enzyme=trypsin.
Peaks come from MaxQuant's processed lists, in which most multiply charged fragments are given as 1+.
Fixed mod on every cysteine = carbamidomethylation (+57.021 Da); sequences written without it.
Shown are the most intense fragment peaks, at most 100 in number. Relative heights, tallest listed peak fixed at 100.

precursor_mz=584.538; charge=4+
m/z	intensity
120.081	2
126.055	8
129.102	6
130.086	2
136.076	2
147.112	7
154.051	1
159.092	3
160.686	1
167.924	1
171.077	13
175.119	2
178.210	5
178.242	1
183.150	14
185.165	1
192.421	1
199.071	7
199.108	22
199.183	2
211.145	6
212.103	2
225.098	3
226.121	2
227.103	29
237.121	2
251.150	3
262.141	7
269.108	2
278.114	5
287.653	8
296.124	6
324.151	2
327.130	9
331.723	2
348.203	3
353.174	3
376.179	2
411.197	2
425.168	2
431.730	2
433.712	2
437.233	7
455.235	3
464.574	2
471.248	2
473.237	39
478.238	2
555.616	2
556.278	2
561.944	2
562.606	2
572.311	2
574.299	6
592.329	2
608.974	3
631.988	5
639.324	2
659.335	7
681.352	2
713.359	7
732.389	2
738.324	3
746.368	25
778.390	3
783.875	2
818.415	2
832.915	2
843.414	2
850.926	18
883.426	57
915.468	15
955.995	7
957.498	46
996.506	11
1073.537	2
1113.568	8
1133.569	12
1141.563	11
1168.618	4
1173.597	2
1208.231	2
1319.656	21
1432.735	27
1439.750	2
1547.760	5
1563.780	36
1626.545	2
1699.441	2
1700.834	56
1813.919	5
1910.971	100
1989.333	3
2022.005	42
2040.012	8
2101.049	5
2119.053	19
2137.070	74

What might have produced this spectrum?
1. (pyro)-QSPEPIHMLWHIHSSVPNDK 99%

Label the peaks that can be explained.
* 147.11 = y1
* 262.14 = y2
* 376.18 = y3
* 473.24 = y4
* 237.12 = y4^2+
* 572.31 = y5
* 659.34 = y6
* 746.37 = y7
* 883.43 = y8
* 996.51 = y9
* 1133.57 = y10
* 1319.66 = y11
* 1432.74 = y12
* 1563.78 = y13
* 1700.83 = y14
* 850.93 = y14^2+
* 1813.92 = y15
* 1910.97 = y16
* 956.00 = y16^2+
* 2040.01 = y17
* 2137.07 = y18
* 199.07 = b2
* 296.12 = b3
* 425.17 = b4
* 129.10 = y1-H2O
* 130.09 = y1-NH3
* 2022.01 = y17-H2O
* 2119.05 = y18-H2O
* 278.11 = b3-H2O
* 171.08 = a2
* 183.15 = int. PI-CO
* 199.11 = int. PE-CO
* 211.15 = int. PI
* 212.10 = int. PN
* 225.10 = int. HS
* 227.10 = int. PE
* 251.15 = int. IH
* 269.11 = int. HM
* 327.13 = int. PND
* 348.20 = int. PIH
* 411.20 = int. HSSV
* 437.23 = int. LWH
* 574.30 = int. PEPIH
* 592.33 = int. PIHML
* 159.09 = W immonium